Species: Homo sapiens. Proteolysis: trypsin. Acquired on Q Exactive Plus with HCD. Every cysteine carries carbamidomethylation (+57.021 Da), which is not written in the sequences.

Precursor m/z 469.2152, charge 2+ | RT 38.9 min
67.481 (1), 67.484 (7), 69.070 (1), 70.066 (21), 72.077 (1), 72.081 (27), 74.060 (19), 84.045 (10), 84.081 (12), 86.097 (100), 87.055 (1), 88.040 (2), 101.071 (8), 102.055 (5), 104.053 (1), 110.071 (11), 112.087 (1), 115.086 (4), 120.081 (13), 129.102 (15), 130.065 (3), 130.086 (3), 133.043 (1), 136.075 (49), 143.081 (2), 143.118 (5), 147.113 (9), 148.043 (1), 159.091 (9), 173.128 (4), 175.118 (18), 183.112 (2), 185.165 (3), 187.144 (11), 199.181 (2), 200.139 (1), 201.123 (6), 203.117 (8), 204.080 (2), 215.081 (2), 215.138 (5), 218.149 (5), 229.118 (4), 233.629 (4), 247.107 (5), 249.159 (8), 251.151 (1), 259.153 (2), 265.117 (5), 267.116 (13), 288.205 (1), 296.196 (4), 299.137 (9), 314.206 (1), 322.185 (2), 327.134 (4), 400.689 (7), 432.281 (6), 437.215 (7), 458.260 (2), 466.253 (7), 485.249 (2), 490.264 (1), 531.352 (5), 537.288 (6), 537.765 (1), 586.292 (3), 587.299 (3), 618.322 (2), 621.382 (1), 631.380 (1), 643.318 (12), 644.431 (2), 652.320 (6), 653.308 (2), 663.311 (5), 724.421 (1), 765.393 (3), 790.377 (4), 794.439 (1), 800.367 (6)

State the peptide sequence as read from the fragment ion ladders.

For precursor m/z 469.2152 and charge 2+: neutral mass 936.416 Da.

y series, read from the C-terminus, beginning at water plus a proton (19.018):
y1 175.118: +156.100 = R
y2 322.185: +147.067 = F
y3 485.249: +163.064 = Y
y4 586.292: +101.043 = T
y5 643.318: +57.026 = G
y6 790.377: +147.059 = F
Delta (MH+ - last y): 147.05 = M(+15.99)

The spectrum matches M(ox)FGTYFR, whose calculated mass is 936.416 Da.

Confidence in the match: 99%
Assignments: y1 +R 175.118; y2 +F 322.185; y3 +Y 485.249; y4 +T 586.292; y5 +G 643.318; y6 +F 790.377; a2 267.116; p-CH4SO^2 437.215; imm(T) 74.060; imm(M) 104.053; imm(R-NH3) 112.087; imm(F) 120.081; imm(Y) 136.075